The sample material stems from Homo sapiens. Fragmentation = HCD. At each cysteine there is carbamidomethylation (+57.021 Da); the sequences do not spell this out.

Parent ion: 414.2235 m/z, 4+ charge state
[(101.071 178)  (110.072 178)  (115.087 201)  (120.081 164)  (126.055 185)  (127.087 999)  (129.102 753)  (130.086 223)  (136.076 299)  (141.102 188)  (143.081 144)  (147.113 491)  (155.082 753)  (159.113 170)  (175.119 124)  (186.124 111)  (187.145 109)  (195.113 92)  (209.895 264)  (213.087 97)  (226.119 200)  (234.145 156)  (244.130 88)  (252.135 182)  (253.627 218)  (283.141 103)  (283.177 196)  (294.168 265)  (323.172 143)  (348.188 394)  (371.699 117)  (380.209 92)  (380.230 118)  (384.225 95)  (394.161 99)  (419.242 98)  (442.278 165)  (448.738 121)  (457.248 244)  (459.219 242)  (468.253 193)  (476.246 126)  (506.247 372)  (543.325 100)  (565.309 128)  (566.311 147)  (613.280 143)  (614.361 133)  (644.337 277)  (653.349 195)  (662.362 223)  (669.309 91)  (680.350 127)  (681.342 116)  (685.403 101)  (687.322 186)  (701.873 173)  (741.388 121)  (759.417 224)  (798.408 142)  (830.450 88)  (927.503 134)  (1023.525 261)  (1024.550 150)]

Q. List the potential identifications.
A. GPPPPGKPQGPPAQGGSK (99%)

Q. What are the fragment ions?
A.
  101.071 immonium Q
  127.087 a2
  129.102 y1-H2O
  130.086 y1-NH3
  147.113 y1
  155.082 b2
  186.124 internal-GK
  195.113 internal-PP
  226.119 internal-PQ
  234.145 y2
  252.135 b3
  283.141 internal-PQG
  283.177 internal-PGK
  323.172 internal-GPPA
  348.188 y4
  380.230 internal-PPGK
  448.738 b10-NH3²⁺
  457.248 b10²⁺
  459.219 y5-NH3
  468.253 y15³⁺
  476.246 y5
  565.309 internal-PGKPQG
  644.337 y7
  653.349 y14²⁺
  701.873 y15²⁺
  741.388 y8
  798.408 y9
  1023.525 y11

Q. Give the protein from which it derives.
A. Basic salivary proline-rich protein 1 (PRB1, P04280), residues 314 to 331.

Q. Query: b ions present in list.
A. b2, b3 and b10.